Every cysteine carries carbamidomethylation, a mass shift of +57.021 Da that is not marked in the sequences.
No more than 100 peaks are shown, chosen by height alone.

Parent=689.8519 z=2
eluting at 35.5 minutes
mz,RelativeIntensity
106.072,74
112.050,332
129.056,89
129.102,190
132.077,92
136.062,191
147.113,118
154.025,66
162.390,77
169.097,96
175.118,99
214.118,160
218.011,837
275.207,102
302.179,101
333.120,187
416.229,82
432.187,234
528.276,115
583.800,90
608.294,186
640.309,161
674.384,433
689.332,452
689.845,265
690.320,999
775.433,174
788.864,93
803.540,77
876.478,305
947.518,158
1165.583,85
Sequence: VNW[Dioxidation]ATTPSSQKK
Posterior probability: 0.90
Chemical formula: C59H95N17O21
Mass error: +0.3 ppm
Matched intensity: 34%
Cleavages seen: 7 of 11
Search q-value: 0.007
Observed mass: 1377.689 Da
Stretches of unproven order: V1-N2, P7-Q10
Explained peaks: 674.384 (y6), 876.478 (y8), 432.187 (b3), 129.102 (y1-H2O), 333.120 (NW[Dioxidation] internal), 775.433 (y7), 214.118 (b2), 947.518 (y9), 147.113 (y1), 528.276 (PSSQK internal), 275.207 (y2), 1165.583 (y10)

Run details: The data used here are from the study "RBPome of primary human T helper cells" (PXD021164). Taxonomy: Homo sapiens. Recorded for this sample: material: induced regulatory CD4+ T cells; treatment: UV crosslinking; extract: oligo-dT RNA interactome capture eluate, RNase treated. enzyme=trypsin. The instrument in this experiment was Q Exactive HF; ions were fragmented by HCD.